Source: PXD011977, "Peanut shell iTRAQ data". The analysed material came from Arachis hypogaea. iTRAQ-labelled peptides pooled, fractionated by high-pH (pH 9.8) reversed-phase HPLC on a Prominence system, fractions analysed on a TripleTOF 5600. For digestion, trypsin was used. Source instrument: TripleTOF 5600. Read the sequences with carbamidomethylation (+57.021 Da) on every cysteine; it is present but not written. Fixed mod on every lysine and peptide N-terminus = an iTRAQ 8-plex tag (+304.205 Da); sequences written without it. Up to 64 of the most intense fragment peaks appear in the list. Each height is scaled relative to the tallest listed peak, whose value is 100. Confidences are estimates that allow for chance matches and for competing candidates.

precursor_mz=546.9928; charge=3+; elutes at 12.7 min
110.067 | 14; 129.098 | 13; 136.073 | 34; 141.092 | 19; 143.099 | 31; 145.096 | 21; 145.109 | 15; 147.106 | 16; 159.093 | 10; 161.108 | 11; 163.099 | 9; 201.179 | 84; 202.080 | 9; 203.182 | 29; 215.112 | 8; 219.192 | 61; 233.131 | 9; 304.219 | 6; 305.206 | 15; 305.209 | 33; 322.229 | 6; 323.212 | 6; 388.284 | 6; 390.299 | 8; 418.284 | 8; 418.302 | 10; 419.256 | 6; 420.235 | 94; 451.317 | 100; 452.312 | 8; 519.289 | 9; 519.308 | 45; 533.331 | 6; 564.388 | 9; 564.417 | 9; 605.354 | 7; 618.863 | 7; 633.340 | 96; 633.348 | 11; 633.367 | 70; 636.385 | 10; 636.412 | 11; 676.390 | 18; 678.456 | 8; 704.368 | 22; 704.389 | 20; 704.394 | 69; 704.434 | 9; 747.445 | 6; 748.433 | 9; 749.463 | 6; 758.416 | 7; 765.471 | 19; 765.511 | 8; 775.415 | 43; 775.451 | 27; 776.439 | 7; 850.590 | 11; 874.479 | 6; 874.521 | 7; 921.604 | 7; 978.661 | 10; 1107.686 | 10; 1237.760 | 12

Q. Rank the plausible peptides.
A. DVNAAVSNIK
Chance of being right: 0.99

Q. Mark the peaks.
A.
  305.21 tag ion
  420.24 b1
  451.32 y1
  519.31 b2
  564.39 y2
  605.35 a3
  633.35 b3
  676.39 a4
  678.46 y3
  704.39 b4
  748.43 y4-NH3
  765.47 y4
  775.42 b5
  874.48 b6

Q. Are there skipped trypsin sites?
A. No.

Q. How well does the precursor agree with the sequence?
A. The theoretical value, m/z 546.9927, yields a relative error of +0.2 ppm.

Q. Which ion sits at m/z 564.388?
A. At m/z 564.388: y2, corresponding to the last 2 residues (IK), charge 1+.